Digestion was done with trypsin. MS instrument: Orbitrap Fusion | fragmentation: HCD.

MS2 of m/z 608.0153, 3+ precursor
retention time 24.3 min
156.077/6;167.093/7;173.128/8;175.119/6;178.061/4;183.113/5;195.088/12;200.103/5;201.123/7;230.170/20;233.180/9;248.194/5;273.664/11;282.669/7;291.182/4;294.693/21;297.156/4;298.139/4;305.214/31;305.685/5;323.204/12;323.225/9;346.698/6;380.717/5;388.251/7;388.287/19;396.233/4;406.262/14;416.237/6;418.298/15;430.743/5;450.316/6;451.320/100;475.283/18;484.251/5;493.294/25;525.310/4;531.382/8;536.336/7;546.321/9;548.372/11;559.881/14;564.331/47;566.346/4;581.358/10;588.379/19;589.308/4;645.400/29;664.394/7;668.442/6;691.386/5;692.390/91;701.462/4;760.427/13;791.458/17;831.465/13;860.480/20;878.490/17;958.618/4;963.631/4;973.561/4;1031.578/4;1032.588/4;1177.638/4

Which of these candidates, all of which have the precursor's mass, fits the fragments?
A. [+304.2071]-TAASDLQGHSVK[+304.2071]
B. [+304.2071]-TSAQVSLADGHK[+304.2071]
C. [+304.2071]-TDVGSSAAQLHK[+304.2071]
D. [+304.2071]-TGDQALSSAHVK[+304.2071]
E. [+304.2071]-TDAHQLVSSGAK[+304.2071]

Option: B; peptide: [+304.2071]-TSAQVSLADGHK[+304.2071]. In terms of matched b and y ions, the counts are 2 for A, 17 for B, 5 for C, 2 for D and 2 for E.

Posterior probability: 0.99
Annotated peaks: y1 at 451.320; y2 at 588.379; y2 2+ at 294.693; y3 at 645.400; y3 2+ at 323.204; y4 at 760.427; y4 2+ at 380.717; y5 at 831.465; y5 2+ at 416.237; y7 at 1031.578; b1 at 406.262; b2 at 493.294; b3 at 564.331; b4 at 692.390; b5 at 791.458; b6 at 878.490; b9 at 1177.638; b2-H2O at 475.283; b3-H2O at 546.321; b6-H2O at 860.480; b7-H2O at 973.561; a3 at 536.336; a4 at 664.394; GH-CO internal at 167.093; SL-CO internal at 173.128; SL-H2O internal at 183.113; GH internal at 195.088; AQ internal at 200.103; SL internal at 201.123; whole tag at 305.214; y7 M+1 at 1032.588